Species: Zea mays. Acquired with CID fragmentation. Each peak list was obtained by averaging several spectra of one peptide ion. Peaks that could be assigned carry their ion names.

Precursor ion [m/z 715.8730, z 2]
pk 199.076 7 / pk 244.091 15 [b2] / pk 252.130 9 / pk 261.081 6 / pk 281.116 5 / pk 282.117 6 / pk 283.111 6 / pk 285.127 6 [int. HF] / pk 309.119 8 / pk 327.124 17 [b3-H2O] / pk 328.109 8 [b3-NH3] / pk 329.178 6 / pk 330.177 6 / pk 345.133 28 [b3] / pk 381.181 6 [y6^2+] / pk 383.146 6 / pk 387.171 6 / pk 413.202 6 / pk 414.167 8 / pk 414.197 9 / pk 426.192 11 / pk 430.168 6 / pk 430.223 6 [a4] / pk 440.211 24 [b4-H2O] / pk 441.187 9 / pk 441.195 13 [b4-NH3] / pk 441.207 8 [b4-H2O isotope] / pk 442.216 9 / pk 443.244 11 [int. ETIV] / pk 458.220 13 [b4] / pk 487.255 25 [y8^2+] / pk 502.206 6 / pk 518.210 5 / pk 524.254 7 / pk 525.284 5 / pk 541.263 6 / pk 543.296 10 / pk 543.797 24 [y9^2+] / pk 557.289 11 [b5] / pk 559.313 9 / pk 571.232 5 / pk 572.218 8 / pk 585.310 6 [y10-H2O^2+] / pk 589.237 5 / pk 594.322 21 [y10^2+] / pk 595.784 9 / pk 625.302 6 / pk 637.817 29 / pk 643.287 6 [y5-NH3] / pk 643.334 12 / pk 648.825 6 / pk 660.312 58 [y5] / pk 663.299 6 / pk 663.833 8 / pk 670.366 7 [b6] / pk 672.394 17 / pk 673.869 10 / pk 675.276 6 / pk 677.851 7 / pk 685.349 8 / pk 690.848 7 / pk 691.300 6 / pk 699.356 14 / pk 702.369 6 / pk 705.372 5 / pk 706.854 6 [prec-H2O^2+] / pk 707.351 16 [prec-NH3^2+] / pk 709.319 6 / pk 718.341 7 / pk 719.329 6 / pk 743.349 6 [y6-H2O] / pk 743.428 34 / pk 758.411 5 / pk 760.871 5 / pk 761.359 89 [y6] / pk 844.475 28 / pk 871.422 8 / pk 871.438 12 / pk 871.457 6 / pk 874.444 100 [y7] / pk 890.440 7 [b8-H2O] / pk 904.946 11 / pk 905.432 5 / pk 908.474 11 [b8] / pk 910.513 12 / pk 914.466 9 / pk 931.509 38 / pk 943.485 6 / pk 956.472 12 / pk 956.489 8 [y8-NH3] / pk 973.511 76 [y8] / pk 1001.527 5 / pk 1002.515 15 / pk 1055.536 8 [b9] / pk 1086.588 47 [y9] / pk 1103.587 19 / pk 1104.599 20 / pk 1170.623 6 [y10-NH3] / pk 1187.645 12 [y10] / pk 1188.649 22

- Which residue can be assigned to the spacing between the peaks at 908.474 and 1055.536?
  The two peaks differ by 147.062; this matches phenylalanine (F), residue mass 147.068.

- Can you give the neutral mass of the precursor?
  In daltons, 1429.731, from (m/z − 1.00728) × 2.

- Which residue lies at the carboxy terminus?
  R (arginine).

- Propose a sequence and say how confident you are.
  1) NETIVLTHFSNR [secure]